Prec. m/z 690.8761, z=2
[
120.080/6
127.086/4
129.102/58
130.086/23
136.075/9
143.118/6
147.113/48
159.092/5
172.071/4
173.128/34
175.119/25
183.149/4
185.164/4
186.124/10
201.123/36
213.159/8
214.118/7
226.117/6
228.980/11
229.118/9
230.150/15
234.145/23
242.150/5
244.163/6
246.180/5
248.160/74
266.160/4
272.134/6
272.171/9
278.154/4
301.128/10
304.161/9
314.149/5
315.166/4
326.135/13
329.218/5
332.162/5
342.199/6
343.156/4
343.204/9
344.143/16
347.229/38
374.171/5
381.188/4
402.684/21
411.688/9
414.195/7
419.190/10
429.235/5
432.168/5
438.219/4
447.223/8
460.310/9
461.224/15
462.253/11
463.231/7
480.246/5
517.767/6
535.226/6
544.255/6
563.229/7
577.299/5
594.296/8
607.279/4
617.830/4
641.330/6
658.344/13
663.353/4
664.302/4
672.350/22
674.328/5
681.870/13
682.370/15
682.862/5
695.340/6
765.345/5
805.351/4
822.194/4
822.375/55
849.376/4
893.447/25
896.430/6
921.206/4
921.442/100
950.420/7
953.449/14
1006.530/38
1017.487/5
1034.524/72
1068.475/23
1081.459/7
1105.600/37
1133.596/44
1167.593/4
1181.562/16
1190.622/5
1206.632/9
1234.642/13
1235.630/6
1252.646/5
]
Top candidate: RDSFTGTGVIVTK
Probability correct: 0.99
Mods: none
Monoisotopic mass: 1379.7409 Da
Precursor error: -2.3 ppm
Intensity explained: 58%
Bond coverage: 9 of 12
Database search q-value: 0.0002
Measured neutral mass: 1379.738 Da
Peaks accounted for: Imm-F 120.080, y1-H2O 129.102, y1-NH3 130.086, y1 147.113, internal VI-CO 185.164, internal VI 213.159, y2-H2O 230.150, y2 248.160, b2 272.134, internal GTGV 315.166, y3-H2O 329.218, y3 347.229, b7-H2O 2+ 374.171, b8-H2O 2+ 402.684, b8 2+ 411.688, y4 460.310, b9 2+ 461.224, b10 2+ 517.767, b5 607.279, b12 2+ 617.830, b6 664.302, prec-H2O 2+ 681.870, prec-NH3 2+ 682.370, b7 765.345, b8-NH3 805.351, b8 822.375, a9 893.447, b9 921.442, a10 1006.530, b10 1034.524, a11 1105.600, b11 1133.596, y12-H2O 1206.632, b12 1234.642
Probable second peptide in the scan: TVIDGSNTSGFQR [z=2] - y1 175.119, b2 201.123, b4 429.235, y5 594.296, y9 953.449, y10 1068.475

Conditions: The proteins had been digested by trypsin. The peptide ions were fragmented by HCD; the mass spectrometer was Orbitrap Exploris 480.